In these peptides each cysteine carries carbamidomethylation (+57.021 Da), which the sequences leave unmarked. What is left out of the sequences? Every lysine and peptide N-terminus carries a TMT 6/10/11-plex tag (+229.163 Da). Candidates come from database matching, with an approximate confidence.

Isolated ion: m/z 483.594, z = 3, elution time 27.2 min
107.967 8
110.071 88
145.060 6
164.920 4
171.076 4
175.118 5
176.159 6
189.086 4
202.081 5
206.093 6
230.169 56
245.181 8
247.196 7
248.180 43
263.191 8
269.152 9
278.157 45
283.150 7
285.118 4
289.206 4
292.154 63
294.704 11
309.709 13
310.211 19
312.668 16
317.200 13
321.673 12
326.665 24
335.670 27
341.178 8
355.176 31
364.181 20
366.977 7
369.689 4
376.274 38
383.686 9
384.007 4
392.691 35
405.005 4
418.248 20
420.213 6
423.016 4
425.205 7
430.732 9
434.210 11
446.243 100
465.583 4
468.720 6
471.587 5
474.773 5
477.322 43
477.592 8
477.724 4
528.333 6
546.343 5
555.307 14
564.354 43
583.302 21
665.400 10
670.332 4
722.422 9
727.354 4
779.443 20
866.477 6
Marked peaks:
110.07,Imm-H
145.06,int. SG
171.08,int. TS-H2O
189.09,int. TS
202.08,int. SGG
230.17,whole tag
283.15,b3-H2O++
289.21,a1
292.15,b3++
317.20,b1
326.67,b4-H2O++
335.67,b4++
355.18,b5-H2O++
364.18,b5++
376.27,y1
383.69,b6-H2O++
392.69,b6++
418.25,a2
434.21,b7-H2O++
446.24,b2
477.32,y2
477.59,parent-H2O+++
477.72,b8-H2O++
546.34,y3-H2O
555.31,a3
564.35,y3
583.30,b3
665.40,y4
670.33,b4
722.42,y5
727.35,b5
779.44,y6
866.48,y7
Match: SEHSGGTSTK
How sure: 99%
Lower-ranked matches: none
Theoretical neutral mass: 1447.7673 Da; Backbone bonds with an ion: 9 of 9; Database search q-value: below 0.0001; Protein's organism: Mus musculus; Measured neutral mass: 1447.760 Da; Stretches of unproven order: none

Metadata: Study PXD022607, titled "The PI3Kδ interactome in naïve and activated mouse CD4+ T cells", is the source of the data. Sample: Mus musculus. Recorded for this sample: material: CD4+ T cell blasts; extract: streptavidin affinity purification; mixed: p110δ-AviTag vs control pull-down, unstimulated vs TCR-stimulated. Peptides were produced with trypsin as the protease. MS/MS on Q Exactive Plus, fragmentation by HCD.